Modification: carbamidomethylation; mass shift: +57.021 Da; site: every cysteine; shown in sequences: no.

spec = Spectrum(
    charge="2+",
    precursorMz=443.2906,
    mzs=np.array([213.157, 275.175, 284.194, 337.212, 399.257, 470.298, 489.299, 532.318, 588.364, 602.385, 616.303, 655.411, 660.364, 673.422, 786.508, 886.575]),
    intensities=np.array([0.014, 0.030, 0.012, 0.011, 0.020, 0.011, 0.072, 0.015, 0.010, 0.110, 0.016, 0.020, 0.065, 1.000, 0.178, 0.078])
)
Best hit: VIALK(+86.04)AGK - 90%
Modifications: hydroxyisobutyrylation on K5
Chemical formula: C41H76N10O11
Calculated monoisotopic mass: 884.5695 Da
Mass error: -3.2 ppm
Matched intensity: 88%
Backbone bonds with an ion: 5 of 7
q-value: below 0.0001
Observed mass: 884.567 Da
Order not fixed by the main ion series: A6-K8
Fragment assignments: 673.422 is y6; 786.508 is y7; 602.385 is y5; 489.299 is y4; 275.175 is y3; 399.257 is int(ALK(+86.04)); 213.157 is b2; 284.194 is b3; 337.212 is y6^2+; 470.298 is int(ALK(+86.04)A)

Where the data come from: The sample under study is from Mus musculus. Experimental condition: material: kidney. The protein sample was treated with trypsin for digestion. Recorded on timsTOF Pro. Peaks come from MaxQuant's processed lists, in which most multiply charged fragments are given as 1+.